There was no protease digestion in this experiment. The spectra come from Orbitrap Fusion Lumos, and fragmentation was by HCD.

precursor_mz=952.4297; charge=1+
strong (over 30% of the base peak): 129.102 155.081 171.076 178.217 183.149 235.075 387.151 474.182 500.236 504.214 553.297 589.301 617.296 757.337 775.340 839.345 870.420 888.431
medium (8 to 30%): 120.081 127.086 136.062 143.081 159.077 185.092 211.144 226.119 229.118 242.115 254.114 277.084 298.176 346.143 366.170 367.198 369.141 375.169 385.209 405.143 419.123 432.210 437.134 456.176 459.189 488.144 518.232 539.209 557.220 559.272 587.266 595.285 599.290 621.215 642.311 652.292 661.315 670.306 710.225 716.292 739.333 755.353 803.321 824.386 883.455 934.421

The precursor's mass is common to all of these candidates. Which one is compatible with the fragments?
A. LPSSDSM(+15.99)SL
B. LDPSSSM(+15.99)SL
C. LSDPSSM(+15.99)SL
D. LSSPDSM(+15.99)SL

Best fit: A
The number of matched b and y ions is 7 for A, 5 for B, 4 for C and 5 for D.

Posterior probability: 99%
Labelled peaks:
183.149: a2
211.144: b2
298.176: b3
366.170: y3
367.198: b4-H2O
385.209: b4
500.236: b5
559.272: a6
587.266: b6
670.306: b7-CH4SO
716.292: b7-H2O
757.337: b8-CH4SO
803.321: b8-H2O
839.345: y8
888.431: precursor-CH4SO
934.421: precursor-H2O